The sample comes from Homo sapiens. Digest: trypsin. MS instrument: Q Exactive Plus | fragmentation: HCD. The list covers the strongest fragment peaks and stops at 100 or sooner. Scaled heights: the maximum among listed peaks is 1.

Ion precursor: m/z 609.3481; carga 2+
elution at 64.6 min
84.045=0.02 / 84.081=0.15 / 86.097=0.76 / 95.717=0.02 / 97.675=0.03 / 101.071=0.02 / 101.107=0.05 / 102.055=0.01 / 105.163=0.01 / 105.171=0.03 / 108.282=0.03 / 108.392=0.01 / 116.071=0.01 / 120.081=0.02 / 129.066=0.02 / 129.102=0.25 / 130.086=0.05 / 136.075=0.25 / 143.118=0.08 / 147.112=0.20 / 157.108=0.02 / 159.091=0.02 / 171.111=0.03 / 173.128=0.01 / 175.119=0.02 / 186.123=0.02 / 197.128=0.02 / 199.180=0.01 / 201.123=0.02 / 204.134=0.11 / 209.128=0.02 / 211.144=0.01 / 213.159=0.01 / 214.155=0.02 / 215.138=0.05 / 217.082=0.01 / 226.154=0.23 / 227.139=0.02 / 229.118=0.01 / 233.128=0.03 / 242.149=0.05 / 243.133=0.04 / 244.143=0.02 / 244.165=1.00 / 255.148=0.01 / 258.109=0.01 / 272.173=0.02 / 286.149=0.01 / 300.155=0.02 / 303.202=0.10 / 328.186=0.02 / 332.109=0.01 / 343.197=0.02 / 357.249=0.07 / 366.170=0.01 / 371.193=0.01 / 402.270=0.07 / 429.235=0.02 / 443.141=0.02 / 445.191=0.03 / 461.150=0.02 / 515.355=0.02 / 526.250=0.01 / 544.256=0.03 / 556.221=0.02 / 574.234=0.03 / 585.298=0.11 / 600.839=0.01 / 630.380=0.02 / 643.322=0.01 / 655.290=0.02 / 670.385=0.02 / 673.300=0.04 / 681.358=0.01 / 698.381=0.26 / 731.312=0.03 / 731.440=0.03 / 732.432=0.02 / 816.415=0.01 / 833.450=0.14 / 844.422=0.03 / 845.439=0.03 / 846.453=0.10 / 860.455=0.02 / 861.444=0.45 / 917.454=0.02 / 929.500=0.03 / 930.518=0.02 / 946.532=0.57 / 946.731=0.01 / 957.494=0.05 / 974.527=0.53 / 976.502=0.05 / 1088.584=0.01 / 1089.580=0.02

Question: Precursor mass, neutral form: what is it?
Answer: 1216.682 Da; that is (m/z − 1.00728) times 2.

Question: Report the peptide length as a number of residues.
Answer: It contains 10 residues.

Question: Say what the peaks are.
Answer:
- 147.112: y1+ +K
- 244.165: y2+ +P
- 357.249: y3+ +L
- 286.149: b2+ +RE
- 585.298: b5+ +IGE
- 698.381: b6+ +L
- 861.444: b7+ +Y
- 974.527: b8+ +L
- 129.102: y1-H2O+
- 130.086: y1-NH3+
- 226.154: y2-H2O+
- 227.139: y2-NH3+
- 681.358: b6-NH3+
- 844.422: b7-NH3+
- 957.494: b8-NH3+
- 670.385: a6+
- 833.450: a7+
- 946.532: a8+
- 600.839: precursor-NH3++
- 143.118: internal IG-CO
- 171.111: internal IG
- 211.144: internal LP
- 215.138: internal EI-CO
- 243.133: internal EI
- 300.155: internal EIG
- 84.045: imm E-H2O
- 84.081: imm K-NH3
- 86.097: imm L/I
- 101.107: imm K
- 102.055: imm E
- 136.075: imm Y

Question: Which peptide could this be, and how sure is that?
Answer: REIGELYLPK
Confidence: almost certain, 99%
Other contenders: none